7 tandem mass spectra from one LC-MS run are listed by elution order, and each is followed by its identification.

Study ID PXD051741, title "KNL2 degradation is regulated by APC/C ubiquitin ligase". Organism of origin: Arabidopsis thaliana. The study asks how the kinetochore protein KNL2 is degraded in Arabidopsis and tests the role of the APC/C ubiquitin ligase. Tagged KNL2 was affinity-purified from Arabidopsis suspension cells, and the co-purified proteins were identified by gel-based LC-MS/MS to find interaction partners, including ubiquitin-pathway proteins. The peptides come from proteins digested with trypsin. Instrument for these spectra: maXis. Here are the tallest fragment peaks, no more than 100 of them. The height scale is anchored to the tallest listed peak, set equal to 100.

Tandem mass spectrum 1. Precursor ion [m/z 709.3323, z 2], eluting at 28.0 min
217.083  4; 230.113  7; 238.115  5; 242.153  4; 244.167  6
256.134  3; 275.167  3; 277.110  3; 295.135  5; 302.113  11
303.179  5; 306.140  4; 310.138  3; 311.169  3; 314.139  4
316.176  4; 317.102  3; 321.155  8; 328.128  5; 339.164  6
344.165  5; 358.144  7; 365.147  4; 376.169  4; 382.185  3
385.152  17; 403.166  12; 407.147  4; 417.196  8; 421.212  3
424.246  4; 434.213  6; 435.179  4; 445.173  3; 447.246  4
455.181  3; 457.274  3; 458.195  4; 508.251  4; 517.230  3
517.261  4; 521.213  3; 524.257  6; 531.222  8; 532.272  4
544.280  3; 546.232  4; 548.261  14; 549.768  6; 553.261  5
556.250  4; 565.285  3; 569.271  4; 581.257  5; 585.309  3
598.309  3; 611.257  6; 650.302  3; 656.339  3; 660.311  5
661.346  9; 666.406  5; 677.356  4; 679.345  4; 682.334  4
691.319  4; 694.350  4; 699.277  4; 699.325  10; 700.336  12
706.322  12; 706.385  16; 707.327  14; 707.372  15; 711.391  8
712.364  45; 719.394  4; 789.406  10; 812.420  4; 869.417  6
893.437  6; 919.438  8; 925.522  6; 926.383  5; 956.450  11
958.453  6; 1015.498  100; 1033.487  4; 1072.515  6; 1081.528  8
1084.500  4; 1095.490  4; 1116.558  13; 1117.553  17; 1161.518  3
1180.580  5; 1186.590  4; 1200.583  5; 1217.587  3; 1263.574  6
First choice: GPM[Oxidation]TPEQLNMQR (secure)
Molecular formula: C57H96N18O20S2
Identified fragments: 302.113 is b3, 303.179 is y2, 339.164 is b4-64, 385.152 is b4-18, 403.166 is b4, 417.196 is y3-17, 434.213 is y3, 508.251 is y8^2, 548.261 is y4, 549.768 is y9-18^2, 611.257 is b6-18, 661.346 is y5, 700.336 is p-18^2, 789.406 is y6, 1015.498 is y8, 1116.558 is y9, 1117.553 is y9 iso1, 1263.574 is y10

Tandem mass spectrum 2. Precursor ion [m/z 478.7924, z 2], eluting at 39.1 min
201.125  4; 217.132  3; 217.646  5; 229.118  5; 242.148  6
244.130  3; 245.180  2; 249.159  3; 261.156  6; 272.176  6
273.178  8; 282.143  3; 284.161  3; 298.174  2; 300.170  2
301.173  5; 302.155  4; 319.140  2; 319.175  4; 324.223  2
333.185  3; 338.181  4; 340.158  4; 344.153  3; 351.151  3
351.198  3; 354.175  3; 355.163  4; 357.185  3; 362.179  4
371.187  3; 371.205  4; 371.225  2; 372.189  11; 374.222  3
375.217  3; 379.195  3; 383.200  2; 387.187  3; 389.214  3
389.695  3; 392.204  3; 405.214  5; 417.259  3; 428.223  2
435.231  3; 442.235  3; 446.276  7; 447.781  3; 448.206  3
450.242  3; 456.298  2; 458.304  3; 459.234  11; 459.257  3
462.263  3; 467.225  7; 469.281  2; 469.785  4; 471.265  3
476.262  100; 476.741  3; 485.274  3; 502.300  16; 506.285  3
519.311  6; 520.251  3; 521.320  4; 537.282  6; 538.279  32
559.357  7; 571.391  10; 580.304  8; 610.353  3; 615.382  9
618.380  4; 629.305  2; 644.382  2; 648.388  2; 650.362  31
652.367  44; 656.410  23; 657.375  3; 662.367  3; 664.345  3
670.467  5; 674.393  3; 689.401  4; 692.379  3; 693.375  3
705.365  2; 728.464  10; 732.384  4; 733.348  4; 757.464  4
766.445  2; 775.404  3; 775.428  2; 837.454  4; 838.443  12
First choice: DIIIIQNK (probable)
Molecular formula: C43H77N11O13
Identified fragments: 201.125 is a2, 229.118 is b2, 244.130 is y2-17, 261.156 is y2, 371.205 is y3-18, 372.189 is y3-17, 389.214 is y3, 469.785 is p-18^2, 485.274 is y4-17, 502.300 is y4, 615.382 is y5, 728.464 is y6

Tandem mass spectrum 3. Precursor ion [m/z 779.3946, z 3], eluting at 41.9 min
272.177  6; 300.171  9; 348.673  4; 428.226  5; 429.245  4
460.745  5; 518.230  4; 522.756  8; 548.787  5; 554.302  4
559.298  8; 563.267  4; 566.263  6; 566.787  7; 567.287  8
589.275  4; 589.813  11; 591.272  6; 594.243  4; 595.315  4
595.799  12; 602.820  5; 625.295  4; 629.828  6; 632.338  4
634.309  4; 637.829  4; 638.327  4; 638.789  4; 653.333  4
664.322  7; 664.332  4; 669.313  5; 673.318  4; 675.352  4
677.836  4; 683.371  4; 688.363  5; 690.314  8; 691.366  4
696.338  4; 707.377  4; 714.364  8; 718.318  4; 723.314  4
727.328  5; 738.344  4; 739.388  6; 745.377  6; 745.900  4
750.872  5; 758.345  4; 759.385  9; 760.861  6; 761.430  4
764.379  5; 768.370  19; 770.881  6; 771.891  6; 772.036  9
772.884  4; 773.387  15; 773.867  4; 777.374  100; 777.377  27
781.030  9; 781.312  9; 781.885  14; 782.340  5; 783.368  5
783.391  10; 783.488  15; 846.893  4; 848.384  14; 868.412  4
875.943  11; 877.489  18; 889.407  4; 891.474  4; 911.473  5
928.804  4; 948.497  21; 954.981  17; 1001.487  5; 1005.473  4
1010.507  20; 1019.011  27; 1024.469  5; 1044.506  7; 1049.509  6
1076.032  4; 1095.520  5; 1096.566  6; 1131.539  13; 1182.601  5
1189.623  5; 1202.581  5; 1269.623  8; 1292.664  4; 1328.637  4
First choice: WLQSAGLQHLASPVASTGNDQR (probable)
Molecular formula: C100H158N32O33
Identified fragments: 272.177 is a2, 300.171 is b2, 428.226 is b3, 522.756 is y10^2, 559.298 is b10-17^2, 589.275 is y5, 637.829 is b12-18^2, 638.327 is b12-17^2, 690.314 is y6, 739.388 is b7-17, 773.387 is p-18^3, 781.885 is y15-18^2, 848.384 is y8, 875.943 is y17^2, 911.473 is y18^2, 954.981 is y19^2, 1010.507 is y20-17^2, 1019.011 is y20^2, 1044.506 is y10, 1131.539 is y11, 1202.581 is y12, 1292.664 is b12

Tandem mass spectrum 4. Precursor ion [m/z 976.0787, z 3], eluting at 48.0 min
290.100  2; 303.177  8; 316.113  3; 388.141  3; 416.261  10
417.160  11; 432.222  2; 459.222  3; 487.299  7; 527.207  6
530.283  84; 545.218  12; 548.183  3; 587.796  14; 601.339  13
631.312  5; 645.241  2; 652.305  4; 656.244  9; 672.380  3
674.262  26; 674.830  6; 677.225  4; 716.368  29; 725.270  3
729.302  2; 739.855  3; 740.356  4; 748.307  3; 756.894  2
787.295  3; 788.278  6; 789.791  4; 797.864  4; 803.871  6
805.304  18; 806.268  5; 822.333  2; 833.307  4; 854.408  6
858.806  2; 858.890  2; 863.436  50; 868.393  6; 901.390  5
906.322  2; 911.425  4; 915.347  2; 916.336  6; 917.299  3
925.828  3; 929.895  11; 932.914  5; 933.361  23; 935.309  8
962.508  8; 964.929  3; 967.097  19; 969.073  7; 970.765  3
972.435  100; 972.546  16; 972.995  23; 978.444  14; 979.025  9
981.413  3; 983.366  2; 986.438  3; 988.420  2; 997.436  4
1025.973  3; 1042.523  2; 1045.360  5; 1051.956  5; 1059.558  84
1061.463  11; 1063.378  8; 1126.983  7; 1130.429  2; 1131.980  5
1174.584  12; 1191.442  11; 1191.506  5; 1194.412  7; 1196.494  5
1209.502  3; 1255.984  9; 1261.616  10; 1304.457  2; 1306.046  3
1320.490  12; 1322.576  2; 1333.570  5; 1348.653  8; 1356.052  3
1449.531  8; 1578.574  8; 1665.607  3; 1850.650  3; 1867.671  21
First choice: GEETQEMQEEEEESSDPVFDNAIQR (secure)
Molecular formula: C118H180N32O53S
Identified fragments: 290.100 is internal SSD, 303.177 is y2, 316.113 is b3, 416.261 is y3, 417.160 is b4, 432.222 is y7^2, 459.222 is internal DPVF, 487.299 is y4, 527.207 is b5-18, 530.283 is y9^2, 545.218 is b5, 587.796 is y10^2, 601.339 is y5, 631.312 is y11^2, 674.262 is b6, 674.830 is y12^2, 716.368 is y6, 787.295 is b7-18, 788.278 is b7-17, 803.871 is y14^2, 805.304 is b7, 863.436 is y7, 868.393 is y15^2, 915.347 is b8-18, 916.336 is b8-17, 932.914 is y16^2, 933.361 is b8, 962.508 is y8, 988.420 is y17-18^2, 997.436 is y17^2, 1042.523 is y9-17, 1059.558 is y9, 1061.463 is y18^2, 1126.983 is y19^2, 1174.584 is y10, 1191.442 is b10, 1191.506 is y20^2, 1261.616 is y11, 1320.490 is b11, 1348.653 is y12, 1449.531 is b12, 1578.574 is b13, 1665.607 is b14, 1850.650 is b16-17, 1867.671 is b16

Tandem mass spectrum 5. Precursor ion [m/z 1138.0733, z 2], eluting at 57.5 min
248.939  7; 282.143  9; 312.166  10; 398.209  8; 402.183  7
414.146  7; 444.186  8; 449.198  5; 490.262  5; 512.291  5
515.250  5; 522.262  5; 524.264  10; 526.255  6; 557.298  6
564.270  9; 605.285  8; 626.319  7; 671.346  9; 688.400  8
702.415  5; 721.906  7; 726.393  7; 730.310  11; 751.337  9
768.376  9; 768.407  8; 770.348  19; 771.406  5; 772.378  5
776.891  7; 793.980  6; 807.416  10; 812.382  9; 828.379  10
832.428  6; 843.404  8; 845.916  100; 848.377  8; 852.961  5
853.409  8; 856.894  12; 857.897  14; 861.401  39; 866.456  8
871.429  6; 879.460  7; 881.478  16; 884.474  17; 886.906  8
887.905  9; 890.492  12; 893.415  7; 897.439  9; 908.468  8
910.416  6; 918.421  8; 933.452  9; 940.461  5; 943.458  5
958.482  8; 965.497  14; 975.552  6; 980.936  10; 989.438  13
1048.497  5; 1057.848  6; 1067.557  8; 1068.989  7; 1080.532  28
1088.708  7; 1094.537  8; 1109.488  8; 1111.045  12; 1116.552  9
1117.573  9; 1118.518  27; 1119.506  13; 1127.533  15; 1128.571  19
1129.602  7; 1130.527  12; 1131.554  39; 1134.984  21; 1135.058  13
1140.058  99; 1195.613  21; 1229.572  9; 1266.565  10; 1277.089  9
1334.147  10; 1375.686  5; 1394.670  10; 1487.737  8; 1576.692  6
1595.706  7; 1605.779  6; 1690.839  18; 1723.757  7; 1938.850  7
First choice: FEQLHLLGEGAPPDATFFASK (probable)
Molecular formula: C106H155N25O31
Identified fragments: 768.407 is b6, 771.406 is y7, 879.460 is y17^2, 881.478 is b7, 1067.557 is b9, 1080.532 is y10, 1195.613 is b11, 1394.670 is y14, 1487.737 is b14-17

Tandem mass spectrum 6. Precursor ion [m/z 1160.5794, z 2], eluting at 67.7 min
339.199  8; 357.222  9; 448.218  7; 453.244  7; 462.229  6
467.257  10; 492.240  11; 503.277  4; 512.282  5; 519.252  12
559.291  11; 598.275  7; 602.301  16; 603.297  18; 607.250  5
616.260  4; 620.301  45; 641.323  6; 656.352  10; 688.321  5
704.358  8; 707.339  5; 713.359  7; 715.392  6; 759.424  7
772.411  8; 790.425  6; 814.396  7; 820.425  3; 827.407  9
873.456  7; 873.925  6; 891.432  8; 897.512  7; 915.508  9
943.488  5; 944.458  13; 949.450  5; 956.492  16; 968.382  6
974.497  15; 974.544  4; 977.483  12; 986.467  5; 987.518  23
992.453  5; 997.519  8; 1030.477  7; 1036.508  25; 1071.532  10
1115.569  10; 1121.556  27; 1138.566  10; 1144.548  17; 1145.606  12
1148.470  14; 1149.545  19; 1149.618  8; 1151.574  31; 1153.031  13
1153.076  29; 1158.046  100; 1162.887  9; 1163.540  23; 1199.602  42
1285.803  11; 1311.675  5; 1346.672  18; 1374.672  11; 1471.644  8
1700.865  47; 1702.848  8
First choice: FTAQATPSGLFPDPMAADELLK (probable)
Molecular formula: C105H162N24O33S
Identified fragments: 448.218 is b4, 519.252 is b5, 602.301 is b6-18, 620.301 is b6, 759.424 is y7, 956.492 is b10-18, 974.497 is b10, 987.518 is y9, 1036.508 is y20^2, 1121.556 is b11, 1151.574 is p-18^2, 1199.602 is y11, 1346.672 is y12, 1700.865 is y16

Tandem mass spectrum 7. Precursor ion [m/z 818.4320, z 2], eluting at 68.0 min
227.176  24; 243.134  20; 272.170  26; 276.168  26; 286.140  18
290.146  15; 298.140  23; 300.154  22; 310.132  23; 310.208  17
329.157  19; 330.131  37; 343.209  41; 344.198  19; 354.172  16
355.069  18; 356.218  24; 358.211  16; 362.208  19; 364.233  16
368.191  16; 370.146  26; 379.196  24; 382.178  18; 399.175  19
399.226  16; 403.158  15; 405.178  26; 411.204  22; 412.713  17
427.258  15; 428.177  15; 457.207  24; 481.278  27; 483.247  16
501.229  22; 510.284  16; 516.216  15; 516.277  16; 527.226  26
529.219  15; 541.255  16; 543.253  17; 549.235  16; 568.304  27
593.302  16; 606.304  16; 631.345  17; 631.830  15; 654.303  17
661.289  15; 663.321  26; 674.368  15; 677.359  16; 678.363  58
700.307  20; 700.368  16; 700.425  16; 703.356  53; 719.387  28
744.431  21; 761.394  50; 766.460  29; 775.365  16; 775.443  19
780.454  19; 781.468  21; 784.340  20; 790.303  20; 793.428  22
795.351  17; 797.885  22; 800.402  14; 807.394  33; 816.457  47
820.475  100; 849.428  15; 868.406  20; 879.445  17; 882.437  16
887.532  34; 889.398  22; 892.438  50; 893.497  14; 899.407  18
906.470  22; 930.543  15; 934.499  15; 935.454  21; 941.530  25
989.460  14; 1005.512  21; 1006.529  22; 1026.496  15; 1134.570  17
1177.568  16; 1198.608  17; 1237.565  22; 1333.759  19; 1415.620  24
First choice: LLFQELMSM[Oxidation]AIAPR (probable)
Molecular formula: C73H122N18O20S2
Identified fragments: 227.176 is b2, 272.170 is y2, 343.209 is y3, 631.345 is b5, 674.368 is y6, 744.431 is b6, 761.394 is y7, 892.438 is y8, 941.530 is y9-64, 1005.512 is y9, 1134.570 is y10